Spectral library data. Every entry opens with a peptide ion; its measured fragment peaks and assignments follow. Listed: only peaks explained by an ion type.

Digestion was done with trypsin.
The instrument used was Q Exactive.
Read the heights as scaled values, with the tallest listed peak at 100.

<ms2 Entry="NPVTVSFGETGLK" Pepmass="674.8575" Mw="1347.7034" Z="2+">
<mzs>195.074 212.102 260.194 293.159 294.142 311.170 317.218 394.205 395.191 418.264 604.325 751.397 838.425 937.496 1038.538 1137.609</mzs>
<intensities>20 43 10 11 68 55 11 19 22 36 34 31 100 56 94 25</intensities>
<label>"b2-NH3" "b2" "y2" "b3-H2O" "b3-NH3" "b3" "y3" "b4-H2O" "b4-NH3" "y4" "y6" "y7" "y8" "y9" "y10" "y11"</label>
</ms2>
Confidence: 99%

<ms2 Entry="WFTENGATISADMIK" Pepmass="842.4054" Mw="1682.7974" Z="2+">
<mzs>159.077 159.090 173.091 201.122 203.101 215.137 230.112 231.095 260.195 306.157 334.152 391.233 435.199 506.262 577.298 664.326 718.279 777.411 833.898 878.460 1006.511 1120.560 1232.583 1249.605 1350.645 1497.710</mzs>
<intensities>7 58 7 16 8 13 6 7 15 100 36 20 8 18 8 53 6 26 8 42 42 36 7 17 46 9</intensities>
<label>"int. SA" "immonium W" "int. AT" "int. IS" "int. TE-CO" "int. TI" "int. GAT" "int. TE" "y2" "a2" "b2" "y3" "b3" "y4" "y5" "y6" "b6-NH3" "y7" "precursor-NH3++" "y8" "y10" "y11" "y12-NH3" "y12" "y13" "y14"</label>
</ms2>
Confidence: 99%